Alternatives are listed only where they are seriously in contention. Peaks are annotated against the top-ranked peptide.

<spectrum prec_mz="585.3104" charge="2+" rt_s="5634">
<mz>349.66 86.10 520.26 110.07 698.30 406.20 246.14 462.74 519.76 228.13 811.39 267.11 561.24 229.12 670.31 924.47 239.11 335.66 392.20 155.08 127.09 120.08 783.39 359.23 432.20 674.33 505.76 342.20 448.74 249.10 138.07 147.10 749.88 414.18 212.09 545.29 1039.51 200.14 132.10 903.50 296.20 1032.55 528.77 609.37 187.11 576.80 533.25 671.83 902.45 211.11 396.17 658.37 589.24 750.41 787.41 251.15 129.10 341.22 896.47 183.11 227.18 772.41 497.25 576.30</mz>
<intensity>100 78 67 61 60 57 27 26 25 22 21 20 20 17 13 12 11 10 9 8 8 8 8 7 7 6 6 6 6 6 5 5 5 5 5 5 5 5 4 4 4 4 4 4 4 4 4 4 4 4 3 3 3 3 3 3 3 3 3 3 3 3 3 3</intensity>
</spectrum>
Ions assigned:
imm. L/I	86.10
imm. H	110.07
imm. F	120.08
y1	132.10
internal IL	227.18
y2-H2O	228.13
y2-NH3	229.12
a2	239.11
y2	246.14
b2-H2O	249.10
internal HI	251.15
b2	267.11
y3-H2O	341.22
y3-NH3	342.20
b5^2	349.66
y3	359.23
b3-H2O	396.17
b6^2	406.20
b3	414.18
internal FFH	432.20
b7^2	462.74
b8^2	519.76
a4	533.25
internal FFHI	545.29
b4	561.24
parent-H2O^2	576.30
parent-NH3^2	576.80
y5	609.37
a5	670.31
b5	698.30
a6	783.39
b6	811.39
a7	896.47
y7	903.50
b7	924.47
y8	1032.55
Leading candidate: HEFFHILNL
Conf.: 99%
Modifications: none
Formula: C57H80N14O13
Precursor error: +2.8 ppm
Backbone bonds with an ion: 8 of 8
Order not shown by the fragments: none

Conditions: Material from Homo sapiens was analysed. Conditions of this sample: strain: HMy2.C1R transfected with HLA-B*40:02; material: B lymphoblastoid cells; extract: HLA class I-bound peptides (W6/32 immunoaffinity, acid elution). Enzyme field: none; sample not digested. Note that the data were acquired on Q Exactive with HCD fragmentation.